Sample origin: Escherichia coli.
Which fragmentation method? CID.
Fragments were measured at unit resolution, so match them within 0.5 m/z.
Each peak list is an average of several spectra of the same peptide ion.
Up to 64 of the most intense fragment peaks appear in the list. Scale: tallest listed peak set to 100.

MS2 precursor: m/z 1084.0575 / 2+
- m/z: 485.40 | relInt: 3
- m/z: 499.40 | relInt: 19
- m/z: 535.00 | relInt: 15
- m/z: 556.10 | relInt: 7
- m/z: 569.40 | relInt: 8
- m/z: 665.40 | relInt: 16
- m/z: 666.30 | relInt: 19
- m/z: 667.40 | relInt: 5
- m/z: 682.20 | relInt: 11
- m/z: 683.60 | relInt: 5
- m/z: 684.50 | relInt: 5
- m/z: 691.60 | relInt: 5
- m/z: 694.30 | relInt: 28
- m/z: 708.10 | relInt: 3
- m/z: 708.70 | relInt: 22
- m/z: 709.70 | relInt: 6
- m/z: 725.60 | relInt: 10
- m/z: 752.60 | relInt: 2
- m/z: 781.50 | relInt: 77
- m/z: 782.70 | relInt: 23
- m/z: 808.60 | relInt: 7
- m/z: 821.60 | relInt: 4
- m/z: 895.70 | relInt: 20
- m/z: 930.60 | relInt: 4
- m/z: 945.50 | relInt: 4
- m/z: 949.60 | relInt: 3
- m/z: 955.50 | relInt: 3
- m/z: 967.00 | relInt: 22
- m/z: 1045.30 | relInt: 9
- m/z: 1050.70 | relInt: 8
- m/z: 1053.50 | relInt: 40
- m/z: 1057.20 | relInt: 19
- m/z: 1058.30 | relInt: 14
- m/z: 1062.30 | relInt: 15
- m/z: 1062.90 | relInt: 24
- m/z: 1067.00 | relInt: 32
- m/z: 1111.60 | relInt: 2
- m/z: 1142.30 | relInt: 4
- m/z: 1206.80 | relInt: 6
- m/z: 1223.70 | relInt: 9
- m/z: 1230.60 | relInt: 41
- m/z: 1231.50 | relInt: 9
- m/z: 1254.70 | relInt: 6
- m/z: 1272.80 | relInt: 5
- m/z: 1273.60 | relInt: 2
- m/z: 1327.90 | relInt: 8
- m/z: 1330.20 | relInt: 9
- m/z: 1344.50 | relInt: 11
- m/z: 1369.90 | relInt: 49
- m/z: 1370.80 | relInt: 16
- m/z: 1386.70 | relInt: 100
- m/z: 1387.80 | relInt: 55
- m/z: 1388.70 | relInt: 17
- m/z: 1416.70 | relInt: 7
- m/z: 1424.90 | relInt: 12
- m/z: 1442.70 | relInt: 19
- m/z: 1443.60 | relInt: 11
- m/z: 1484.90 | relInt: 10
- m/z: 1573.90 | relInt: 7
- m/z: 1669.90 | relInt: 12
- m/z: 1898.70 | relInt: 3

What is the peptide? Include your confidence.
{"VHAQVMDYLTNGIPERPAR": 0.99}

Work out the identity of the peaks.
mz,ion
499.40,y4
535.00,b5
556.10,y10(2+)
665.40,b12(2+)
666.30,b6
667.40,b6 iso1
694.30,y12(2+)
725.60,y6
781.50,b7
821.60,y7-NH3
895.70,y8
930.60,y16(2+)
1206.80,y11-NH3
1223.70,y11
1254.70,b11-H2O
1272.80,b11
1386.70,y12
1387.80,y12 iso1
1442.70,b13
1443.60,b13 iso1

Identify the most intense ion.
m/z 1386.70: y12, the last 12 residues (YLTNGIPERPAR), charge 1+.

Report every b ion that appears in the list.
b5, b6, b7, b11, b12 and b13.